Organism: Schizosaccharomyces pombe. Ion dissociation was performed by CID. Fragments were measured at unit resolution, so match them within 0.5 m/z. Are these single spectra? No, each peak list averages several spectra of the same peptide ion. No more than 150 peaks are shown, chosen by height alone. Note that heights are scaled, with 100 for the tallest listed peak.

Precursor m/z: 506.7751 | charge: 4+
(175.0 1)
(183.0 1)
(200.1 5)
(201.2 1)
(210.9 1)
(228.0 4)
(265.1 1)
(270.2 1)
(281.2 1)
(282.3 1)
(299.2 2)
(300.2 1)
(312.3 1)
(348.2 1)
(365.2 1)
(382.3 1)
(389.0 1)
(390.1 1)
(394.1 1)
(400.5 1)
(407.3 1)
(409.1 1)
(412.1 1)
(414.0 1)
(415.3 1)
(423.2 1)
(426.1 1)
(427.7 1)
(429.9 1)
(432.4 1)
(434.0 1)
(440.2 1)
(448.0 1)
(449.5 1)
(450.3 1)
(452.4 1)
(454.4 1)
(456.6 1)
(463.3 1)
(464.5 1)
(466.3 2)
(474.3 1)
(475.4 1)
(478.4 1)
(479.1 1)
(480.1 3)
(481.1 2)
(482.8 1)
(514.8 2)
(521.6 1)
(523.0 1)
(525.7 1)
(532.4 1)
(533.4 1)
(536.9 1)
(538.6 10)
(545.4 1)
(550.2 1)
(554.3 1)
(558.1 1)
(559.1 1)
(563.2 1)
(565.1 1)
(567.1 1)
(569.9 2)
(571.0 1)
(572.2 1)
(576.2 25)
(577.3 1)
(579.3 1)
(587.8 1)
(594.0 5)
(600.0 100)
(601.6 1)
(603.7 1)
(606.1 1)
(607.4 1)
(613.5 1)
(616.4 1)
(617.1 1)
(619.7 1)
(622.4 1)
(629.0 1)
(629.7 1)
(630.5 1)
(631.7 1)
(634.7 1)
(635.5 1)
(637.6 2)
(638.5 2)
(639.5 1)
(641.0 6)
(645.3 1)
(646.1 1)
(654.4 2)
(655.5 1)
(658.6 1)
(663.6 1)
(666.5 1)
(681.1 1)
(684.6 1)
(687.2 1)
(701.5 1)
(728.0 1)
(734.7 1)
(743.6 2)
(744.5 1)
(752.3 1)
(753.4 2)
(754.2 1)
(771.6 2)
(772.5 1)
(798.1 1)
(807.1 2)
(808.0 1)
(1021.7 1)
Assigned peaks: y6 = 753.4; y14++ = 807.1; y14+++ = 538.6; y15+++ = 576.2; y16+++ = 600.0; y17+++ = 637.6; b2 = 228.0; a2 = 200.1
Possible peptides:
  NLALASSHNIHIVDLNHR [0.99]
Molecular formula: C87H142N30O26 | Matched intensity: 62% | Bonds covered: 5 of 17 | Order taken from the database: A5-I12, V13-R18